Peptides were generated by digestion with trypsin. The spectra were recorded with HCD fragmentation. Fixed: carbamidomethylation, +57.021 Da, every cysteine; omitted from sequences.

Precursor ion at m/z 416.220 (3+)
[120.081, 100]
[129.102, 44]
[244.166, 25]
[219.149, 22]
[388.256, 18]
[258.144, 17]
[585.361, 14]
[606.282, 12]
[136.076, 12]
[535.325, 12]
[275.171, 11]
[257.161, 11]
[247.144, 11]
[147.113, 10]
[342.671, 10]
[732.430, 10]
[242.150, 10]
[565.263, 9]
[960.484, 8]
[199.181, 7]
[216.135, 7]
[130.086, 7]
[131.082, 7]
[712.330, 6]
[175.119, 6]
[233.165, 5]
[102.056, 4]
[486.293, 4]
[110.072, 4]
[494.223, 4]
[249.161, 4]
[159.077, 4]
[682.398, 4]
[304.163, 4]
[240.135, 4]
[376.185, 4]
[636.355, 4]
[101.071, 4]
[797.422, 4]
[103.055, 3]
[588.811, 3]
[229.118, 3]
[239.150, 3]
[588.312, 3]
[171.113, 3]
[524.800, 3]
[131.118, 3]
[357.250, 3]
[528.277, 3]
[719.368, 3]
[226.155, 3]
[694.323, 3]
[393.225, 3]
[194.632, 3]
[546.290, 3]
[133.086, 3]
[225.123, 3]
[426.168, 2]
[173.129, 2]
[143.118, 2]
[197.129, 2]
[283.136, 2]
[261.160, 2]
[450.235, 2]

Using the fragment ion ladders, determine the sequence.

The 3+ precursor ion, m/z 416.220, has neutral mass 1245.638 Da.

Here is the y series, read from the C-terminus and starting from water plus a proton (19.018):
y1 147.113: +128.095 = K
y2 275.171: +128.058 = Q
y3 388.256: +113.085 = L/I
y4 535.325: +147.069 = F
y5 682.398: +147.073 = F
y6 797.422: +115.024 = D
y7 960.484: +163.062 = Y
The last y ion falls 286.16 short of MH+, which corresponds to a gap of unknown composition

Starting from a proton (1.007), the b series reads from the N-terminus:
b2 159.077: +158.070 = a gap that could be A + S, or G + T
b4 450.235: +291.158 = a gap that could be K + Y
b5 565.263: +115.028 = D
b6 712.330: +147.067 = F

b 159.077 plus y 960.484 differs from the neutral mass plus two protons by 128.09 = K

These singly charged ions give only part of the sequence: [158.070]KYDFFLQK. L stands for leucine or isoleucine, which have the same mass.

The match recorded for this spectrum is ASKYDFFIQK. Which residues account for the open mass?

AS weighs 158.069, for the gap of 158.070.
Its calculated mass is 1245.639 Da, and the precursor gives 1245.638.

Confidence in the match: 0.99
Peak identities: 101.071 -> Q immonium; 120.081 -> F immonium; 129.102 -> y1-H2O; 130.086 -> y1-NH3; 131.082 -> a2; 136.076 -> Y immonium; 147.113 -> y1; 159.077 -> b2; 194.632 -> y3(2+); 216.135 -> SK internal; 233.165 -> FI-CO internal; 242.150 -> IQ internal; 257.161 -> y2-H2O; 258.144 -> y2-NH3; 261.160 -> FI internal; 275.171 -> y2; 283.136 -> b5(2+); 388.256 -> y3; 426.168 -> YDF internal; 450.235 -> b4; 494.223 -> SKYD internal; 535.325 -> y4; 565.263 -> b5; 588.312 -> y9(2+); 588.811 -> y9(2+) isotope; 682.398 -> y5; 694.323 -> b6-H2O; 712.330 -> b6; 797.422 -> y6; 960.484 -> y7